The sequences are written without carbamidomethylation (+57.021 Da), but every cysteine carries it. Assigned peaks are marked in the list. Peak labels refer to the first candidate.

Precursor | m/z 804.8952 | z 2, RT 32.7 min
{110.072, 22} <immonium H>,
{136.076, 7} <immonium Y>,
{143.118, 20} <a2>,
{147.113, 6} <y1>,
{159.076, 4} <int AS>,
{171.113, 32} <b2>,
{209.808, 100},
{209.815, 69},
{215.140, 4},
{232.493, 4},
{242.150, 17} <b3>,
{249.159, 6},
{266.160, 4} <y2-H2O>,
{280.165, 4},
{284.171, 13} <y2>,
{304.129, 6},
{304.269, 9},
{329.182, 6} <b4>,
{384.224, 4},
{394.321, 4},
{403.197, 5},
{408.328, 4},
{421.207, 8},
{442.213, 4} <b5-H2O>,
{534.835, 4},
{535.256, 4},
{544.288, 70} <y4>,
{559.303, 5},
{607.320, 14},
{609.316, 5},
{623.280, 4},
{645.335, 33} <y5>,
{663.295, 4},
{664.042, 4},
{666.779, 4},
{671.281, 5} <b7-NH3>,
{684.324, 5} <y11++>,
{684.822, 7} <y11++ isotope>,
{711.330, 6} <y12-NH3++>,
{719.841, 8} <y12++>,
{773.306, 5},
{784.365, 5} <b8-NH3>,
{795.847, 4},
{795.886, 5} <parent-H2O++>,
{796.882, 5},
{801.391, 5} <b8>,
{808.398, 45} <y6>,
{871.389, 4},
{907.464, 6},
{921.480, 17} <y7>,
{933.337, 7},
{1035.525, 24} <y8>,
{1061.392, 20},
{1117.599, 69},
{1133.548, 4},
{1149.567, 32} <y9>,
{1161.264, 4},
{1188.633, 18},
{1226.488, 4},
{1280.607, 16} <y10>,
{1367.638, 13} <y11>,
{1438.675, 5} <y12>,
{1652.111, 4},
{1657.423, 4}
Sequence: GLASMNNLYTPYHK (very strong, 99%)
Modifications: none | Calculated monoisotopic mass: 1607.7766 Da | Intensity explained: 50% | Organism: Homo sapiens | Stretches of unproven order: G1-L2, P11-Y12

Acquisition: The sample originates from Homo sapiens. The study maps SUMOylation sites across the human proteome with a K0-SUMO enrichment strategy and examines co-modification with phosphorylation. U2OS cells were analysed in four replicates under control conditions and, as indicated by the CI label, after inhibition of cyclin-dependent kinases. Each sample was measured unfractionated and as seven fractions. Recorded for this sample: strain: U2OS; material: cells; extract: SUMO-modified peptides enriched; method: Q Exactive HF, fractionated; fraction: fraction 5. Digest: trypsin. Acquired with HCD fragmentation.